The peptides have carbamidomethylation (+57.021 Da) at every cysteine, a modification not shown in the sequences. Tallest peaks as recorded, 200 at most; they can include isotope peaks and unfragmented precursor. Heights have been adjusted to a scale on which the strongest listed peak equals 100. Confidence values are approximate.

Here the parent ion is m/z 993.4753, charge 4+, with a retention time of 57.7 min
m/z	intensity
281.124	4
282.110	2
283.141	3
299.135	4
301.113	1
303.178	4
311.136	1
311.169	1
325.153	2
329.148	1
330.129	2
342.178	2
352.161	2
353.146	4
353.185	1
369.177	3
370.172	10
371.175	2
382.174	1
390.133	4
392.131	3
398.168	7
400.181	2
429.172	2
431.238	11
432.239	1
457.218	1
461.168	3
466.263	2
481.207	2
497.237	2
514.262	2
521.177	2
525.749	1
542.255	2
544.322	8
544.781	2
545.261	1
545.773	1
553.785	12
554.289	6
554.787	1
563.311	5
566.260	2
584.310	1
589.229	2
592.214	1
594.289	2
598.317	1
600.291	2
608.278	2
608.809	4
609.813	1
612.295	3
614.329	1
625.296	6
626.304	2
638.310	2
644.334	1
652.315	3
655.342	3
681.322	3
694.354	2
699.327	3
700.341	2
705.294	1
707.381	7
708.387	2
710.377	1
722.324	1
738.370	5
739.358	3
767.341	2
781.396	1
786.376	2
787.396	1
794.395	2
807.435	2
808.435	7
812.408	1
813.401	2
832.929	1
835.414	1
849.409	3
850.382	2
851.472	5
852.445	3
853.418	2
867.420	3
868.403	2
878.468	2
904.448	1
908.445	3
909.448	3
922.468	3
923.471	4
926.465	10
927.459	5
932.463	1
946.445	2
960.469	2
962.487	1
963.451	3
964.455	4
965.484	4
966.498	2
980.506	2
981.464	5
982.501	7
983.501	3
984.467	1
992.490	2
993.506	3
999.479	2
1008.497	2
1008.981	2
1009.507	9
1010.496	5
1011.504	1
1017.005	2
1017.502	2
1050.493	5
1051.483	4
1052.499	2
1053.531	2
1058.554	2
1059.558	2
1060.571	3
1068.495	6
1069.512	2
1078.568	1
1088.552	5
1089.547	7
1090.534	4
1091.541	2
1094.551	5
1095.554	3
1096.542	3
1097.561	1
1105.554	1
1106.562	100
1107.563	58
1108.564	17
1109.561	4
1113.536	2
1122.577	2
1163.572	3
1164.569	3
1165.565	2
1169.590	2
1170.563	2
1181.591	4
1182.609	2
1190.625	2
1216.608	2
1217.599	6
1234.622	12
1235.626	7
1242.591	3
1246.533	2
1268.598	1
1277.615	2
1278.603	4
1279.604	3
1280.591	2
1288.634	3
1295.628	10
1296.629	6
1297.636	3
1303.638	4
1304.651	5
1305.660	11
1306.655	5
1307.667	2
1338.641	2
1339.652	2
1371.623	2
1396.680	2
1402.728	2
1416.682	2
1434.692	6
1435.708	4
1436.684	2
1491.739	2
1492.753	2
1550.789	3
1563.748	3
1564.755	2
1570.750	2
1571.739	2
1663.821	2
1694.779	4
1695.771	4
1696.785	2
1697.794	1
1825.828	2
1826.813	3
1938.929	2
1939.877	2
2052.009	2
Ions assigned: 303.178 y2, 431.238 y3, 544.322 y4, 707.381 y5, 808.435 y6, 922.468 y7, 1009.507 y8, 1106.562 y9, 553.785 y9(2+), 1234.622 y10, 1305.660 y11, 1434.692 y12, 1563.748 y13, 1694.779 y14, 1825.828 y15, 1938.929 y16, 2052.009 y17, 1090.534 y18(2+), 1338.641 y23(2+), 299.135 b3, 370.172 b4, 652.315 b7, 767.341 b8, 981.464 b10, 1068.495 b11, 1181.591 b12, 1295.628 b13, 1491.739 b15, 1663.821 b17, 1088.552 y9-18, 1089.547 y9-17, 544.781 y9-18(2+), 545.261 y9-17(2+), 1216.608 y10-18, 1217.599 y10-17, 608.809 y10-18(2+), 1288.634 y11-17, 644.334 y11-18(2+), 1416.682 y12-18, 281.124 b3-18, 282.110 b3-17, 352.161 b4-18, 353.146 b4-17, 850.382 b9-18, 963.451 b10-18, 964.455 b10-17, 1050.493 b11-18, 1051.483 b11-17, 1163.572 b12-18, 1164.569 b12-17, 1277.615 b13-18, 1278.603 b13-17, 342.178 a4, 283.141 int(PGQ), 301.113 int(GQD), 311.136 int(EAQ-18), 329.148 int(EAQ), 330.129 int(EEA), 353.185 int(SPAP), 369.177 int(PVGD), 390.133 int(MEE), 392.131 int(MME), 398.168 int(PGQD), 400.181 int(VGDQ), 429.172 int(GDQQ), 497.237 int(PVGDQ), 521.177 int(MMEE), 566.260 int(PAPGQD), 625.296 int(PVGDQQ), 371.175 b4 iso1, 432.239 y3 iso1, 554.289 y9(2+) iso1, 554.787 y9(2+) iso2, 626.304 int(PVGDQQ) iso1, 708.387 y5 iso1, 1107.563 y9 iso1, 1108.564 y9 iso2, 1109.561 y9 iso3, 1165.565 b12-17 iso1, 1235.626 y10 iso1, 1279.604 b13-17 iso1, 1296.629 b13 iso1, 1297.636 b13 iso2, 1306.655 y11 iso1, 1307.667 y11 iso2, 1492.753 b15 iso1, 1564.755 y13 iso1, 1695.771 y14 iso1, 1696.785 y14 iso2, 1697.794 y14 iso3
Best hit: NSPAPGQDTLSLNPVGDQQLLMMEEAQPSNTYIQQR
Assignment confidence: firm, 99%
Could also be: none close
Modified residues: none | Chemical formula: C167H268N48O60S2 | Mass error: -2.9 ppm | Bonds covered: 27 of 35 | Protein: t-SNARE coiled-coil homology domain-containing protein (FUG_LOCUS251640, A0A2H3GW68) | Location: 200-235 | Protein's organism: Gibberella zeae | Stretches of unproven order: N1-P3, P5-Q7, T9-L10, P14-V15, G16-D17, Q35-R36
Likely interfering peptide: WGVNVQCLSGSPANLQVYQAIMPPHGR (3+), giving 457.218 b4, 563.311 y5, 807.435 y7, 878.468 y8, 1169.590 y10

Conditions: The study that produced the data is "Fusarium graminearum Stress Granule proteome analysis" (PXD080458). Sample source (organism): Fusarium graminearum. Recorded for this sample: extract: stress granule-enriched fraction. Protease for the digest: trypsin. Tandem mass spectra were obtained on Q Exactive.